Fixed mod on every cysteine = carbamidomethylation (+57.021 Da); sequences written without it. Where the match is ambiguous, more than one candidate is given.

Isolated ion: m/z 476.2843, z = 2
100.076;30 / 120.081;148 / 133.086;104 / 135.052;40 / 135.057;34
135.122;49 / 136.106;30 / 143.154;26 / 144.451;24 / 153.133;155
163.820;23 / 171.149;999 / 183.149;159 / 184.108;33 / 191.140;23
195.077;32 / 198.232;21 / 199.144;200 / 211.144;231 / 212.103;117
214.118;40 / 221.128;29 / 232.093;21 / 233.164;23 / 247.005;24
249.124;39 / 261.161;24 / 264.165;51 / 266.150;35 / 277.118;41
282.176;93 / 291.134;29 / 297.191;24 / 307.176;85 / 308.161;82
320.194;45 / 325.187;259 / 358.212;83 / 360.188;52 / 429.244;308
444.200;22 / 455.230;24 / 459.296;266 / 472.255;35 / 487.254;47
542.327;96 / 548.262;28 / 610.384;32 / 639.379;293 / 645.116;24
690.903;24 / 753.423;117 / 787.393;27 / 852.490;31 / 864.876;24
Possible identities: {"VVNPLFEK[+6.0201]": "near certain"}
Mods: a heavy SILAC label on K8
Precursor mass error: +0.8 ppm
Protein match: Large ribosomal subunit protein eL8 (Rpl7a, P12970)
Identified fragments: F immonium = 120.081 | y1-H2O = 135.122 | y1-NH3 = 136.106 | y1 = 153.133 | a2 = 171.149 | internal PL-CO = 183.149 | internal NP-CO = 184.108 | b2 = 199.144 | internal PL = 211.144 | internal NP = 212.103 | internal VN = 214.118 | internal LF-CO = 233.164 | internal FE-CO = 249.124 | internal LF = 261.161 | y2-H2O = 264.165 | internal FE = 277.118 | y2 = 282.176 | y5 2+ = 320.194 | internal NPL = 325.187 | internal PLF = 358.212 | y3 = 429.244 | internal NPLF = 472.255 | internal PLFE = 487.254 | y4 = 542.327 | y5 = 639.379 | y6 = 753.423 | y7 = 852.490

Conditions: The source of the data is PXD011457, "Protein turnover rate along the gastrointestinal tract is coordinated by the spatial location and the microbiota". Organism(s): Mus musculus. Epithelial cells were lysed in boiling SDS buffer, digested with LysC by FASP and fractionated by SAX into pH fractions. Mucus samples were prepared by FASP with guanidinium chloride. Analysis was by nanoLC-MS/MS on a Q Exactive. Recorded for this sample: treatment: germ-free. MS2 fragmentation method: HCD.